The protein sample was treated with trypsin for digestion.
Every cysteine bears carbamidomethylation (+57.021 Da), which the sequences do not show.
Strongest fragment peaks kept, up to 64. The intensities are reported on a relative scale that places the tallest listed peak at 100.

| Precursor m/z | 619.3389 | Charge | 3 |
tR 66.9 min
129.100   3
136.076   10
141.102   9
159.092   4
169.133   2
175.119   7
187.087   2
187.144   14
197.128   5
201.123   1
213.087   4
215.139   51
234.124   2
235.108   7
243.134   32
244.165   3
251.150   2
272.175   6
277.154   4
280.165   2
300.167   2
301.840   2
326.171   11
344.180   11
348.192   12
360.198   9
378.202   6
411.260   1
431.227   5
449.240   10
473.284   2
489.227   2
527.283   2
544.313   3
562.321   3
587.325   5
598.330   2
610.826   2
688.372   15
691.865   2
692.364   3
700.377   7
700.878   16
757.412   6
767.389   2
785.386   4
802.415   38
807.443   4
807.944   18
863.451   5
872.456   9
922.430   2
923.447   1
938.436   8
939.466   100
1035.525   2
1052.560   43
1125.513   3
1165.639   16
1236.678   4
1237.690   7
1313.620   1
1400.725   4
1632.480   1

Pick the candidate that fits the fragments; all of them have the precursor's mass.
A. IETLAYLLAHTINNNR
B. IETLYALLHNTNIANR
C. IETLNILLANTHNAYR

Answer: B, IETLYALLHNTNIANR. Matched b and y ions stand at 8 for A, 15 for B and 5 for C.

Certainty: confident
Peak annotations:
m/z 136.076: imm Y
m/z 175.119: y1
m/z 215.139: a2
m/z 235.108: internal-YA
m/z 243.134: b2
m/z 251.150: internal-LH
m/z 277.154: internal-LY
m/z 326.171: b3-H2O
m/z 344.180: b3
m/z 348.192: internal-LYA
m/z 360.198: y3
m/z 378.202: internal-TLY
m/z 449.240: internal-TLYA
m/z 473.284: y4
m/z 587.325: y5
m/z 688.372: y6
m/z 691.865: y12-NH3++
m/z 692.364: b12++
m/z 700.377: y12++
m/z 785.386: y7-NH3
m/z 802.415: y7
m/z 807.443: y14++
m/z 863.451: y15-NH3++
m/z 939.466: y8
m/z 1035.525: y9-NH3
m/z 1052.560: y9
m/z 1165.639: y10
m/z 1236.678: y11